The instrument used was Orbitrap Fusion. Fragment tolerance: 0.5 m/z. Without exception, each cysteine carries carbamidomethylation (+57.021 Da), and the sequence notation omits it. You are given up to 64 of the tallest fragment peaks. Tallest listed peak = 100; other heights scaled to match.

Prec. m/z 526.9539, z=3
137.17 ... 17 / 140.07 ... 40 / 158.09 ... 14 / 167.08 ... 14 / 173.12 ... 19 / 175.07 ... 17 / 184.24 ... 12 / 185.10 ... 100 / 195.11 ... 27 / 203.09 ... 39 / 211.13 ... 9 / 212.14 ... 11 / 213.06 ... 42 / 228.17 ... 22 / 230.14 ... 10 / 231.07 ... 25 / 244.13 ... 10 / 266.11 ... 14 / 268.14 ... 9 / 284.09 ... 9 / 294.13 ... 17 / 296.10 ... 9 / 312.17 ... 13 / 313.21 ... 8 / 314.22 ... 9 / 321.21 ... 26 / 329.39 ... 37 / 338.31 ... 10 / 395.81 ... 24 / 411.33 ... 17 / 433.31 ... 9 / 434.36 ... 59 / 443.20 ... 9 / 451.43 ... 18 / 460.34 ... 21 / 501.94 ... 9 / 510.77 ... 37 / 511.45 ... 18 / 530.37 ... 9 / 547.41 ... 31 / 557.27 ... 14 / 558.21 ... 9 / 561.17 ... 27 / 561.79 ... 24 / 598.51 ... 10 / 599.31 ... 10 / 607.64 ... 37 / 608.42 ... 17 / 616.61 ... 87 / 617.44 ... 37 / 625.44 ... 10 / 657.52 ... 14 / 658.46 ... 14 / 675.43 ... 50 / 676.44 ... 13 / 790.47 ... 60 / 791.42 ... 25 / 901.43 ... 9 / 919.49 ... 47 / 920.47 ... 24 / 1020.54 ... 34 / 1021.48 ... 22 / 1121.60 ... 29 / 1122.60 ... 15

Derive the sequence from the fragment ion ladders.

Precursor: m/z 526.9539; charge: 3+; neutral mass: 1577.840 Da.

y ladder, read from the C-terminal end, beginning with water plus a proton (19.018):
y ion 185.10: +166.08 = a stretch of undetermined residues
y ion 321.21: +136.11 = a stretch of undetermined residues
y ion 434.36: +113.15 = L/I
y ion 547.41: +113.05 = L/I
y ion 675.43: +128.02 = K/Q
y ion 790.47: +115.04 = D
y ion 919.49: +129.02 = E
y ion 1020.54: +101.05 = T
y ion 1121.60: +101.06 = T
Gap from the last y ion to MH+: 457.25 = a stretch of undetermined residues

Together the steps give [457.25 Da]TTED(K/Q)LL[136.11 Da][166.08 Da], with each open stretch written as its mass. Mass does not tell L from I, so L stands for either.

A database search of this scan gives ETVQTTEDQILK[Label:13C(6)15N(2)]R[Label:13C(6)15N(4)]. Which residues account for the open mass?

457.25: ETVQ, 457.217 by calculation
136.11: K[Label:13C(6)15N(2)], 136.109 by calculation
166.08: R[Label:13C(6)15N(4)], 166.109 by calculation
Whole peptide: calculated 1577.838 Da, measured 1577.840.

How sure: 0.99
Ion assignments:
y1	185.10
y6	790.47
y3	434.36
y5	675.43
y7	919.49
b2-H2O	213.06
a2	203.09
y8^2	510.77
y8	1020.54
y4	547.41
y9	1121.60
y9^2	561.17
y2	321.21
y6 isotope	791.42
b2	231.07
y6^2	395.81
y7 isotope	920.47
y8 isotope	1021.48
y7^2	460.34
y7-H2O^2	451.43
y9 isotope	1122.60
y1-H2O	167.08
b3-H2O	312.17
y5 isotope	676.44
y5^2	338.31
y10^2	625.44
y4-NH3	530.37
y8-H2O^2	501.94